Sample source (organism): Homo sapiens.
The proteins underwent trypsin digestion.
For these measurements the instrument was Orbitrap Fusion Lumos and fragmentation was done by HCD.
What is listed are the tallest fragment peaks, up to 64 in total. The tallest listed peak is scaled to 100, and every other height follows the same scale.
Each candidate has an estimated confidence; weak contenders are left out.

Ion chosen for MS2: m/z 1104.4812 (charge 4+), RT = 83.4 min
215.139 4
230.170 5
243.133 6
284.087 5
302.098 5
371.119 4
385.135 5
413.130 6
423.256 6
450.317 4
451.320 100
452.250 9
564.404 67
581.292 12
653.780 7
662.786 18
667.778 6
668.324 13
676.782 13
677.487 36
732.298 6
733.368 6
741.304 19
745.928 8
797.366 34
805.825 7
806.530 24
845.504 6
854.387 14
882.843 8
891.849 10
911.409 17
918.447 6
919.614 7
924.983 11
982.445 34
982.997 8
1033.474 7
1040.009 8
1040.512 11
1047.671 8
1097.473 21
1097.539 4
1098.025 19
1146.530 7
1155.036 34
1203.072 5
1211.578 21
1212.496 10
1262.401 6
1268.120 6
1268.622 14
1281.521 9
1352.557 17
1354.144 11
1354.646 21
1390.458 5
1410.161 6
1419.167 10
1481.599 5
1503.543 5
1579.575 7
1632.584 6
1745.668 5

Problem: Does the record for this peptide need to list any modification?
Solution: Yes, the peptide has a TMTpro tag on the N-terminus, oxidation on M1, phosphorylation on S10 and a TMTpro tag on K34.

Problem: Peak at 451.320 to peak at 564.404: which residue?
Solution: Measured gap 113.084 versus residue mass 113.084: a match to leucine or isoleucine (L/I).

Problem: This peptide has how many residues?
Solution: The peptide has 34 residues.

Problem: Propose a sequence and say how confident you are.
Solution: (tmtpro)-M(ox)ESEGGADDS(ph)AEEGDLLDDDDNEDRGDDQLELIK(tmtpro), 99%

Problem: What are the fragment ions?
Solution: 451.320 is y1 | 564.404 is y2 | 677.487 is y3 | 806.530 is y4 | 919.614 is y5 | 1047.671 is y6 | 745.928 is y10++ | 924.983 is y13++ | 1040.009 is y15++ | 1155.036 is y17++ | 1211.578 is y18++ | 1268.120 is y19++ | 1354.144 is y21++ | 452.250 is b1 | 581.292 is b2 | 668.324 is b3 | 797.366 is b4 | 854.387 is b5 | 911.409 is b6 | 982.445 is b7 | 1097.473 is b8 | 1212.496 is b9 | 1579.575 is b12 | 1146.530 is y17-NH3++ | 1203.072 is y18-NH3++ | 1410.161 is y22-NH3++ | 733.368 is b4-CH4SO | 918.447 is b7-CH4SO | 1033.474 is b8-CH4SO | 1281.521 is b10-H3PO4 | 1352.557 is b11-H3PO4 | 1481.599 is b12-H3PO4 | 215.139 is internal LE-CO | 243.133 is internal LE | 302.098 is internal ADD | 1040.512 is y15++ 13C | 1268.622 is y19++ 13C | 1354.646 is y21++ 13C